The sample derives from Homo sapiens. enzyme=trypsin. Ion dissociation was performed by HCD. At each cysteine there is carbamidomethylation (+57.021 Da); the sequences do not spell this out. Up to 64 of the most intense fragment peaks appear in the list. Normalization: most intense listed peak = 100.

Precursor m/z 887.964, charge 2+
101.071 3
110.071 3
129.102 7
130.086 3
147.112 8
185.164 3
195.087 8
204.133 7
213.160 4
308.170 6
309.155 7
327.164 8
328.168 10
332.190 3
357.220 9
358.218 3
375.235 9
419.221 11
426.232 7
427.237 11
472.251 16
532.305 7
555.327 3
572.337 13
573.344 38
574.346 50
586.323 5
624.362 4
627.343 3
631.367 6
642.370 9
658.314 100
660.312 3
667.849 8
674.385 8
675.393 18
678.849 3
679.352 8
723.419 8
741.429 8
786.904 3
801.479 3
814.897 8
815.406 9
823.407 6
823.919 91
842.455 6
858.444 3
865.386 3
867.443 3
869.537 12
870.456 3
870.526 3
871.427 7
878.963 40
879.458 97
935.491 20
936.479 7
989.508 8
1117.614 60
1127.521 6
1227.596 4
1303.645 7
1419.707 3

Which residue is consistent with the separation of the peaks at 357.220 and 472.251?
Observed difference: 115.031. Matching residue: aspartate (D). Residue mass: 115.027.

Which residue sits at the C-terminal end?
Lysine (K)

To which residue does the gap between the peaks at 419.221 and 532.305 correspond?
Spacing 113.084 -> leucine or isoleucine (L/I), residue mass 113.084.

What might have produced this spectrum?
1) ISRDADCRAVVISGAGK, 99%

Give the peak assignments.
y1 = 147.112; y2 = 204.133; y4 = 332.190; y5 = 419.221; y6 = 532.305; y7 = 631.367; y9 = 801.479; y11 = 1117.614; y13 = 1303.645; b3 = 357.220; b4 = 472.251; b6 = 658.314; b12^2+ = 678.849; b16^2+ = 814.897; y1-H2O = 129.102; y1-NH3 = 130.086; b10-NH3 = 1127.521; parent-H2O^2+ = 878.963; parent-NH3^2+ = 879.458; int(VI-CO) = 185.164; int(VI) = 213.160

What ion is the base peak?
m/z 658.314 is due to b6, that is, the first 6 residues (ISRDAD), charge 1+.